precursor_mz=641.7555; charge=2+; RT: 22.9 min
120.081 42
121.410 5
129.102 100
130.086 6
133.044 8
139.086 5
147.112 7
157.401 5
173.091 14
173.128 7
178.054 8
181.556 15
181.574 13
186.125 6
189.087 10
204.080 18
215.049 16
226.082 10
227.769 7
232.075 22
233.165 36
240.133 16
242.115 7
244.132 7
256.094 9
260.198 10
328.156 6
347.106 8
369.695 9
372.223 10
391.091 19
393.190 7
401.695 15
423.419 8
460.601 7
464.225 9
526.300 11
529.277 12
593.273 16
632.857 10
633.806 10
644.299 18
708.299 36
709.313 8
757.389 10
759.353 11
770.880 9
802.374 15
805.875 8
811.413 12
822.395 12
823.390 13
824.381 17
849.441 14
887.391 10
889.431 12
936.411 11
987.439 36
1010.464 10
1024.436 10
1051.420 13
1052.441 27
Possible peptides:
#1 AC[Carbamidomethyl]DDLDEAARM[Oxidation] - 99%
Mods: carbamidomethylation on C2 and oxidation on M11
Molecular formula: C48H79N15O22S2
Theoretical neutral mass: 1281.4966 Da
Error: -0.1 ppm
Intensity explained: 24%
From protein: Succinate--CoA ligase [ADP-forming] subunit beta, mitochondrial (SUCLA2, Q9P2R7)
Taxon: Homo sapiens
Neutral mass: 1281.496 Da
Cleavage: one end was not made by the enzyme
Fragment assignments:
| m/z | ion |
|---|---|
| 708.299 | y6 |
| 987.439 | y9-CH4SO |
| 232.075 | b2 |
| 644.299 | y6-CH4SO |
| 204.080 | a2 |
| 593.273 | y5 |
| 1051.420 | y9 |
| 936.411 | y8 |
| 757.389 | y7-CH4SO |
| 464.225 | y4 |
| 347.106 | b3 |
| 133.044 | C(cam) immonium |
| 393.190 | y3 |

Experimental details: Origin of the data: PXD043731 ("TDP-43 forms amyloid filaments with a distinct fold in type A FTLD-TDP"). The sample was sourced from Homo sapiens. The study determines cryo-EM structures of assembled TDP-43 filaments from prefrontal cortex of individuals with type A FTLD-TDP. Mass spectrometry of the sarkosyl-insoluble, pronase-treated filament fraction was used to identify post-translational modifications of assembled TDP-43. The two runs are STAGE-tip fractions of chymotryptic digests; there is no control group. Digested with chymotrypsin. Instrument used: Orbitrap Eclipse. Fragmentation used: HCD.